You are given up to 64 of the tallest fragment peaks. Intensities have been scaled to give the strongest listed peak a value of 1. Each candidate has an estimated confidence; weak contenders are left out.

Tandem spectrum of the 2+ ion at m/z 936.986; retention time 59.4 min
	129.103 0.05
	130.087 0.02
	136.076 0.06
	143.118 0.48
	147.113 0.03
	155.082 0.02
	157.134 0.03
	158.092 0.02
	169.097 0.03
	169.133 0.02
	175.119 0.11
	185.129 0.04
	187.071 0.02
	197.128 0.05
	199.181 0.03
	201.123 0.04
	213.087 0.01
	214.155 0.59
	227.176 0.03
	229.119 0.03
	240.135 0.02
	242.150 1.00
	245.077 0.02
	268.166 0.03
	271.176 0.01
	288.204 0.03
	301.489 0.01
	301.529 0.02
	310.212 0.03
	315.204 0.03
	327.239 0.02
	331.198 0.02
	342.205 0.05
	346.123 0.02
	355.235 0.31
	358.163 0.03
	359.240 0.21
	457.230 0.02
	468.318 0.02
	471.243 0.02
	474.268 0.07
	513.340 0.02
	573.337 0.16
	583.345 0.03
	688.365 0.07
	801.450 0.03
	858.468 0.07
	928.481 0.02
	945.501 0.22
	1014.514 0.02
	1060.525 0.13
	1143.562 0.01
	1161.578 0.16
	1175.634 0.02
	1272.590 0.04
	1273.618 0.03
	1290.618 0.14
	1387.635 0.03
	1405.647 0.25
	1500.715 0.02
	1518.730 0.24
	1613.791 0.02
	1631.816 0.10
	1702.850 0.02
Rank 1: (cam)-LAILDETDSGLDVDALR
Chance of being right: 0.60
Alternatives: (cam)-IAILDETDSGLDVDALR [0.25]
Leucine and isoleucine cannot be told apart here.
Fragment matches, taking the likeliest candidate: 143.118 = a1 | 157.134 = internal-AI-CO | 158.092 = y1-NH3 | 175.119 = y1 | 185.129 = internal-AI | 187.071 = internal-DA | 199.181 = internal-IL-CO | 201.123 = internal-LD-CO | 214.155 = a2 | 227.176 = internal-IL | 229.119 = internal-LD | 242.150 = b2 | 245.077 = internal-DE | 271.176 = y2-NH3 | 288.204 = y2 | 327.239 = a3 | 342.205 = internal-ILD | 346.123 = internal-DET | 355.235 = b3 | 358.163 = internal-LDE | 359.240 = y3 | 468.318 = b4 | 471.243 = internal-ILDE | 474.268 = y4 | 573.337 = y5 | 583.345 = b5 | 688.365 = y6 | 801.450 = y7 | 858.468 = y8 | 945.501 = y9 | 1060.525 = y10 | 1143.562 = y11-H2O | 1161.578 = y11 | 1290.618 = y12 | 1387.635 = y13-H2O | 1405.647 = y13 | 1500.715 = y14-H2O | 1518.730 = y14 | 1613.791 = y15-H2O | 1631.816 = y15 | 1702.850 = y16

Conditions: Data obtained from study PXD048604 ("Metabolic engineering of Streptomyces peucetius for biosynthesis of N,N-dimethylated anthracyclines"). Biological source: Streptomyces peucetius subsp. caesius. Enzymatic digestion was performed using trypsin. MS/MS on Q Exactive HF, fragmentation by HCD.